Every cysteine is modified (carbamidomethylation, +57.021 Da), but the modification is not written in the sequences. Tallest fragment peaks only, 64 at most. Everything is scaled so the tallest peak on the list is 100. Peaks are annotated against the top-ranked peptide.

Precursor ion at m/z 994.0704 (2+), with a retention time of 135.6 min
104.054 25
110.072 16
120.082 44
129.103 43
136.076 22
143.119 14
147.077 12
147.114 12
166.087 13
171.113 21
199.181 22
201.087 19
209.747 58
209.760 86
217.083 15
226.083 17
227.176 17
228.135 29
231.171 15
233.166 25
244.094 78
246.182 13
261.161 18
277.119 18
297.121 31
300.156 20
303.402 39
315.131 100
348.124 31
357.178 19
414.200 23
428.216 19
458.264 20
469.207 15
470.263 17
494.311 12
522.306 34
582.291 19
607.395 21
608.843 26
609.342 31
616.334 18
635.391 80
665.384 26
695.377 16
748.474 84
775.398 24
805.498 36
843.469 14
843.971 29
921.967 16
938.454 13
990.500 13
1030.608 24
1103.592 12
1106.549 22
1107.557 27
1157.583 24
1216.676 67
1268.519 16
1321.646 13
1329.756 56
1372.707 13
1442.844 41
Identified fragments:
231.171,y2 +VL
227.176,b2 +IL
522.306,b5 +GTH
635.391,b6 +I
748.474,b7 +I
805.498,b8 +G
1030.608,b11 +PGA
1216.676,b13 +GE
608.843,b13^2
1329.756,b14 +L
665.384,b14^2
1442.844,b15 +I
843.469,b17^2 +NE
199.181,a2
494.311,a5
607.395,a6
297.121,internal-NEA-H2O
300.156,internal-GEL
315.131,internal-NEA
357.178,internal-INE
414.200,internal-NEAV
428.216,internal-INEA
470.263,internal-ELIN
110.072,imm(H)
609.342,b13^2 isotope
Best match: ILGTHIIGPGAGELINEAVL, confident, 99%
Modified residues: none
Calculated mass: 1986.1150 Da
Bonds covered: 11 of 19
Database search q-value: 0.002
Organism: Drosophila melanogaster
Measured neutral mass: 1986.126 Da
Specificity: one end was not made by the enzyme

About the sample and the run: Sample origin: Drosophila melanogaster. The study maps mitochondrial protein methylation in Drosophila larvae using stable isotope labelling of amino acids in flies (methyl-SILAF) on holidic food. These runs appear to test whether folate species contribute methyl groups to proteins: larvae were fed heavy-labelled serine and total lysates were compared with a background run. Cleaved with trypsin. Fragmentation technique: HCD.